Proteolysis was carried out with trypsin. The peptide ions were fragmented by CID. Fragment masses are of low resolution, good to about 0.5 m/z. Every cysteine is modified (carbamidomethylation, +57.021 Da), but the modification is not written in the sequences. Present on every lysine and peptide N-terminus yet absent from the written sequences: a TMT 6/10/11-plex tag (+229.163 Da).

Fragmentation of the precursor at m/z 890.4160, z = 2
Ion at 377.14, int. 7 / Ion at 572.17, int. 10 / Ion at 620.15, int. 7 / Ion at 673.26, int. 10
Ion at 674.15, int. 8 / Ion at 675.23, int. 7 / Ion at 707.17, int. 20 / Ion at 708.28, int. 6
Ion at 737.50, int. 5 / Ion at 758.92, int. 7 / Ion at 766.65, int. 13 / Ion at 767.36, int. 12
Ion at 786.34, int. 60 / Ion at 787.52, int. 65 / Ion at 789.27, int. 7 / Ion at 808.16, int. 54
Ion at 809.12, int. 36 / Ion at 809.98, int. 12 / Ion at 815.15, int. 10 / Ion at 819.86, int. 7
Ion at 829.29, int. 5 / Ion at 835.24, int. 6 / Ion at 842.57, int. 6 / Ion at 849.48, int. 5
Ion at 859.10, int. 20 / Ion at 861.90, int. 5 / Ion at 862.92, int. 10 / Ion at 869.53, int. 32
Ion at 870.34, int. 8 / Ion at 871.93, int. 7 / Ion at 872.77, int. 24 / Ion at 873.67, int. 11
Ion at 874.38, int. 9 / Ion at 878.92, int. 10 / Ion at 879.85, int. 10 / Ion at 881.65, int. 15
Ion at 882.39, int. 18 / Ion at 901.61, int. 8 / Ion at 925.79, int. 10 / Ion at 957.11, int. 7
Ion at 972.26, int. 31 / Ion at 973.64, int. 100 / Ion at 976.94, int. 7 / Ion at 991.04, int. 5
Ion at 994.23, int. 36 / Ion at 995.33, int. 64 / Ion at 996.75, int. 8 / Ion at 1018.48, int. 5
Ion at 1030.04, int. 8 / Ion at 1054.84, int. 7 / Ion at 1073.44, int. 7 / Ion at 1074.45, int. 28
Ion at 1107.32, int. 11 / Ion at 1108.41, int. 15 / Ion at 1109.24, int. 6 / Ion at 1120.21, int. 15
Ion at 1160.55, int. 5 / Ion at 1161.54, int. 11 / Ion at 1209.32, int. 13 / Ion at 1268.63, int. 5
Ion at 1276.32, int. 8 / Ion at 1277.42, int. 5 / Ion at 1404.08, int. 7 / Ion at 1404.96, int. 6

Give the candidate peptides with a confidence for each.
DNLTLWTSDQQDD
Certainty: 99%

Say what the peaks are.
377.14 y3
572.17 b3
620.15 y5
673.26 b4
707.17 y6
708.28 y6 isotope
786.34 b5
808.16 y7
809.12 y7 isotope
994.23 y8
1073.44 b7
1107.32 y9
1160.55 b8

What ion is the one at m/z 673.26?
The peak at m/z 673.26 belongs to b4, i.e. the first 4 residues (DNLT), charge 1+.

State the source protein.
14-3-3 protein gamma (YWHAG, P61981, Homo sapiens), residues 228 to 240.